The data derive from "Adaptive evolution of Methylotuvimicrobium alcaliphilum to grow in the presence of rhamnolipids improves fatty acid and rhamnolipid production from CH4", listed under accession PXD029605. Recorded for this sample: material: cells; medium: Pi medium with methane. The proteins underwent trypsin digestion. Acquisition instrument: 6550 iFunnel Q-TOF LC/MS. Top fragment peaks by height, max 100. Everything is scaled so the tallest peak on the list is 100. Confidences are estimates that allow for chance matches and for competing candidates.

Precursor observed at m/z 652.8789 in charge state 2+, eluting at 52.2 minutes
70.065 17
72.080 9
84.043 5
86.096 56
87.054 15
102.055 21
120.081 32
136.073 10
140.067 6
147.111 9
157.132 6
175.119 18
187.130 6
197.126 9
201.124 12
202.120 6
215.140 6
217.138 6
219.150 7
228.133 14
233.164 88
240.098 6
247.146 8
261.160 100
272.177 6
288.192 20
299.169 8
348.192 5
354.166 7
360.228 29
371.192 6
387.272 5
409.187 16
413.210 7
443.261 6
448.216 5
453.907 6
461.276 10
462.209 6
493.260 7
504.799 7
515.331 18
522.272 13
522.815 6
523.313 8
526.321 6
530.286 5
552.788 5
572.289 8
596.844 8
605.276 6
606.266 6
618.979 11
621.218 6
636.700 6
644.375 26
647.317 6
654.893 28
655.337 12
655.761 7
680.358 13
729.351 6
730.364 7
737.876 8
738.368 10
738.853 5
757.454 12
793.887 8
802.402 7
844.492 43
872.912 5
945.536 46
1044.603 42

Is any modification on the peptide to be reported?
No reportable modification.

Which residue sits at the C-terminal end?
R (arginine).

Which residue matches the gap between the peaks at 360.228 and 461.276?
The gap equals 101.048 and corresponds to threonine (T), which has a residue mass of 101.048.

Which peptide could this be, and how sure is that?
IFVTSLEQVIR, 99%

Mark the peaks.
72.080 immonium V, 84.043 immonium E-18, 86.096 immonium L/I, 102.055 immonium E, 120.081 immonium F, 175.119 y(1), 201.124 int. VT, 219.150 int. FV-28, 228.133 int. QV, 233.164 a(2), 247.146 int. FV, 261.160 b(2), 348.192 int. FVT, 360.228 b(3), 371.192 int. LEQ, 387.272 y(3), 443.261 b(4)-18, 461.276 b(4), 515.331 y(4), 644.375 y(5), 757.454 y(6), 844.492 y(7), 945.536 y(8), 1044.603 y(9)

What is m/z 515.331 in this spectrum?
At m/z 515.331 the ion is y(4), which denotes the last 4 residues (QVIR), charge 1+.

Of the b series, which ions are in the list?
b2, b3 and b4.